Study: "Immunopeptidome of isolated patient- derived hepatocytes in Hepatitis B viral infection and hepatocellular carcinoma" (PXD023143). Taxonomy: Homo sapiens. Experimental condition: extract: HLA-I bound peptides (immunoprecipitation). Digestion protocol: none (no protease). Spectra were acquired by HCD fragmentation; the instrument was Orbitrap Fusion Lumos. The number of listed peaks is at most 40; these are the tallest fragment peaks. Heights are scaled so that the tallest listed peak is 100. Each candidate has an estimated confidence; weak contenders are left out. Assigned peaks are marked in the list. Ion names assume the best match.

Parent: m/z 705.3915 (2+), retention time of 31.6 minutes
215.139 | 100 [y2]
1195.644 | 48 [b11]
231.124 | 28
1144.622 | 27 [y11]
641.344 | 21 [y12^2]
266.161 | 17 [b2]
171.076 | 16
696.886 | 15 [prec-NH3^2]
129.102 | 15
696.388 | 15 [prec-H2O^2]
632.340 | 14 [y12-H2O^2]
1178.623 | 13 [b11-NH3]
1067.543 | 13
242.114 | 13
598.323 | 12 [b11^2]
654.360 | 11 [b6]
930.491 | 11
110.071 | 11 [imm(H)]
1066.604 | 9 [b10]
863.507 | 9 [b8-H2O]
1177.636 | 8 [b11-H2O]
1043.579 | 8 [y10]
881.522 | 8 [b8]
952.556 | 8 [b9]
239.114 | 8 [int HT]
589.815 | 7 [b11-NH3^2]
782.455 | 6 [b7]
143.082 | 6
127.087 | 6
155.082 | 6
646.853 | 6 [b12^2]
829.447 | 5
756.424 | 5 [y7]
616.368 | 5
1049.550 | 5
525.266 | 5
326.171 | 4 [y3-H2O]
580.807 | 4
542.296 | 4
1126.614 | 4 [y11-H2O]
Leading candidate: KHTSSLKVANEPV [0.99]
PTMs: none; Theoretical neutral mass: 1408.7674 Da; Share of listed intensity explained: 74%; Bond coverage: 10 of 12; Precursor neutral mass: 1408.768 Da